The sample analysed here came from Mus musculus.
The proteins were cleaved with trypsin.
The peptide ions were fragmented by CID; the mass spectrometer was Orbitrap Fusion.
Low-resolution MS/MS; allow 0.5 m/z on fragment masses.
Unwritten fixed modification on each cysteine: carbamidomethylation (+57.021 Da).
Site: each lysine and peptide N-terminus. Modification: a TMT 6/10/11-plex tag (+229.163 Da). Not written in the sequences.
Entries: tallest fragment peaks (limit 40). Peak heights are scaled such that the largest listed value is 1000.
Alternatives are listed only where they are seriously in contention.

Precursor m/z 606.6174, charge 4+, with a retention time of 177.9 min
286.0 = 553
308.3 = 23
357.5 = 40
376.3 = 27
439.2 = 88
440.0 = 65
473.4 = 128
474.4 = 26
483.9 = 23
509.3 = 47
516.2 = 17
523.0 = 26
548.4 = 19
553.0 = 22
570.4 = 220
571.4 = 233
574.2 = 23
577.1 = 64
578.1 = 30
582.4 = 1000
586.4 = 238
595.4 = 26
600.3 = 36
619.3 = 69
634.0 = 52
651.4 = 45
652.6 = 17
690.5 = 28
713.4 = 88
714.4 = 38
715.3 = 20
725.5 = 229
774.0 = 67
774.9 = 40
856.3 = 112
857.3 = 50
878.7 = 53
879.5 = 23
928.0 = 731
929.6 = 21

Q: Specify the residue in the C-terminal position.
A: Lysine, written K.

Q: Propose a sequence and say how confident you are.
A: LPCLPVKLS[+79.9663]PPLPPK
Assignment confidence: firm, 99%
Could also be: none found

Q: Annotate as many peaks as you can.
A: y1 376.3; y2 473.4; y3 570.4; y3^2 286.0; y6^2 439.2; y7^2 523.0; y11^2 856.3; b3 600.3; b4 713.4; b7^2 634.0; b8^2 690.5; b12-H3PO4^2 878.7; precursor-H3PO4^4 582.4; y2 iso1 474.4; b4 iso1 714.4

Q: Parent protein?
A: Phosphatase and actin regulator 1 (Phactr1, Q2M3X8), residues 229 to 243.

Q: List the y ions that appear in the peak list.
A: y1, y2, y3, y6, y7 and y11.

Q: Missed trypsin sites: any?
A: Yes, 1: after K7.